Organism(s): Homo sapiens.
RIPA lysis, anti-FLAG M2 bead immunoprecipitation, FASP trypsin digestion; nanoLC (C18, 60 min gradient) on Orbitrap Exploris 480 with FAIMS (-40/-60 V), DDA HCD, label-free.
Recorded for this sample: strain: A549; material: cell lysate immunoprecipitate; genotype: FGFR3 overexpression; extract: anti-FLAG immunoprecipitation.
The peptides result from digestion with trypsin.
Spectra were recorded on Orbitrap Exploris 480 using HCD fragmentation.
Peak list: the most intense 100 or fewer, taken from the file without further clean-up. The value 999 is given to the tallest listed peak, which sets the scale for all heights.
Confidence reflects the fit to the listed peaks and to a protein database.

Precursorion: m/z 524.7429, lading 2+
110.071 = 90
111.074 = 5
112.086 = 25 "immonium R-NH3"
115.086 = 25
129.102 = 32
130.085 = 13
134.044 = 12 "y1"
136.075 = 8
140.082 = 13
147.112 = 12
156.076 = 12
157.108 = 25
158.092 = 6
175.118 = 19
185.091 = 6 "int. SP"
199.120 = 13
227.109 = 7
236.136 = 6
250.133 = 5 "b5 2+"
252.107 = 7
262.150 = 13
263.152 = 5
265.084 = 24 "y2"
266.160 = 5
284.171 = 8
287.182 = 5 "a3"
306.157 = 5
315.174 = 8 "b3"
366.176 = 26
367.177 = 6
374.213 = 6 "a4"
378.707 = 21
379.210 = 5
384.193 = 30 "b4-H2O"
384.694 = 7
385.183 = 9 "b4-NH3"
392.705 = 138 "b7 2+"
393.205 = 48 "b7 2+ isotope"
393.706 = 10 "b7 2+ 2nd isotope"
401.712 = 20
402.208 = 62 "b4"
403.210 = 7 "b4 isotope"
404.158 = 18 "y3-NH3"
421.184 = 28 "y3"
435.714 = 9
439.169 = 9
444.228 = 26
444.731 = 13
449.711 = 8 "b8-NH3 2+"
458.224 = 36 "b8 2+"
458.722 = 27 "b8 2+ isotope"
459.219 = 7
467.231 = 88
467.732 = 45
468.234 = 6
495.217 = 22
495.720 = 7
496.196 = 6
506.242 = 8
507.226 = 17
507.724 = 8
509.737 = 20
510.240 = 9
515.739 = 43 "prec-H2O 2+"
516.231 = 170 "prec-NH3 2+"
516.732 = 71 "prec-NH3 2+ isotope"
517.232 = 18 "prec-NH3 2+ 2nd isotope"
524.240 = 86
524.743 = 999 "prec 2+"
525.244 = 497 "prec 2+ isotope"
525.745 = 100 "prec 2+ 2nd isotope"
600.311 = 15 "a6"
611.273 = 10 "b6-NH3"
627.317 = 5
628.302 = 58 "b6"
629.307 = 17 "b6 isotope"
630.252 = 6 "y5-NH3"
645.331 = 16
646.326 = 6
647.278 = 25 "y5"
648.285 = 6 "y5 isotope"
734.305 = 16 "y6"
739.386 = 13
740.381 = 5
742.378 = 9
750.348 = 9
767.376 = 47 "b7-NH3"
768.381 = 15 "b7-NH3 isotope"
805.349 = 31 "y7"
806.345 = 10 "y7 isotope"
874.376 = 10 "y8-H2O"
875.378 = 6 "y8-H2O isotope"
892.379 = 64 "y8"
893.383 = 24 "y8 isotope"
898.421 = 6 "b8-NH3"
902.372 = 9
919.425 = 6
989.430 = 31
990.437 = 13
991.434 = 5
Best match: RSASPERMD
Match confidence: 99%
Other contenders: none found
Modified residues: none
Molecular formula: C40H69N15O16S
Mass error: -5.2 ppm
Backbone bonds with an ion: 8 of 8
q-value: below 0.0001
Species: Homo sapiens
Neutral mass: 1047.471 Da
Residues the ladder does not order: none